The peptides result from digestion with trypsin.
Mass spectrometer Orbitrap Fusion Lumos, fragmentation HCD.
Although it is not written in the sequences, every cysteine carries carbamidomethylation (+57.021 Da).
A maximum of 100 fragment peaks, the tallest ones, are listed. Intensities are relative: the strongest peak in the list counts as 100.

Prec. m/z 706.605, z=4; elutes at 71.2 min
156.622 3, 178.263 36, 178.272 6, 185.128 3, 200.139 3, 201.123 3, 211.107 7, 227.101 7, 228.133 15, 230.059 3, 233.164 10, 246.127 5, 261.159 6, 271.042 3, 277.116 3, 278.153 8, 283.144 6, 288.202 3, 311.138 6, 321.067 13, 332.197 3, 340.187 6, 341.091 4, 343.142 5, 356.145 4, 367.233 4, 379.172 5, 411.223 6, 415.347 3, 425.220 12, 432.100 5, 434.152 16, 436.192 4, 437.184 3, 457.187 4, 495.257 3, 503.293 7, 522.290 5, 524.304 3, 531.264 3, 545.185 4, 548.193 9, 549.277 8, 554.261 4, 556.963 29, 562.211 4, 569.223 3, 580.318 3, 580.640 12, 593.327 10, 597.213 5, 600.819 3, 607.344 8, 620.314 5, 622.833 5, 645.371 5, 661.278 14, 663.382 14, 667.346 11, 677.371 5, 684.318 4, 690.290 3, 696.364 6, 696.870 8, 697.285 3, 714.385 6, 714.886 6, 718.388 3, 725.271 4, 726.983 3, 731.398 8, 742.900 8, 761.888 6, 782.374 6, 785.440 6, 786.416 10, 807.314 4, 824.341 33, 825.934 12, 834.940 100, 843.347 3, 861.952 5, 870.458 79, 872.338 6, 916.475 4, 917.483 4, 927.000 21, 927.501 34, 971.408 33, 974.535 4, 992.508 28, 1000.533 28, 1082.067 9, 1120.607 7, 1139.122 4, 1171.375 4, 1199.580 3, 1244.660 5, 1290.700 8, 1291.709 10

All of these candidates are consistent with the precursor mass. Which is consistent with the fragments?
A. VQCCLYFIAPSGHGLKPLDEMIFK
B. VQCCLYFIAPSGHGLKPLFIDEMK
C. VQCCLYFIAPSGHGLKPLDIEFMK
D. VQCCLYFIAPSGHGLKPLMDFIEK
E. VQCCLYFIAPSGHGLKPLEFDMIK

Candidate C: VQCCLYFIAPSGHGLKPLDIEFMK. Counting the matched b and y ions gives 20 for A, 20 for B, 23 for C, 19 for D and 19 for E.

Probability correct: 99%
Peak labels: 278.153 y2 | 425.220 y3 | 554.261 y4 | 667.346 y5 | 782.374 y6 | 992.508 y8 | 1120.607 y9 | 1290.700 y11 | 714.385 y12²⁺ | 742.900 y13²⁺ | 786.416 y14²⁺ | 834.940 y15²⁺ | 556.963 y15³⁺ | 870.458 y16²⁺ | 580.640 y16³⁺ | 927.000 y17²⁺ | 1000.533 y18²⁺ | 1082.067 y19²⁺ | 228.133 b2 | 548.193 b4 | 661.278 b5 | 824.341 b6 | 971.408 b7 | 825.934 y15-H2O²⁺ | 861.952 y16-NH3²⁺ | 211.107 b2-NH3 | 807.314 b6-NH3 | 200.139 a2 | 185.128 internal IA | 233.164 internal FI-CO | 261.159 internal FI | 277.116 internal EF | 283.144 internal YF-CO | 311.138 internal YF | 321.067 internal CC | 332.197 internal FIA | 379.172 internal PSGH | 434.152 internal CCL | 436.192 internal PSGHG | 437.184 internal CLY | 495.257 internal YFIA | 549.277 internal PSGHGL | 562.211 internal QCCL | 597.213 internal CCLY | 714.886 y12²⁺ isotope | 927.501 y17²⁺ isotope | 1291.709 y11 isotope
Probably co-isolated: KLDVSIEMPEELDISQLR (3+, m/z 705.70): 288.202 y2 | 503.293 y4 | 731.398 y6 | 785.440 b7 | 916.475 b8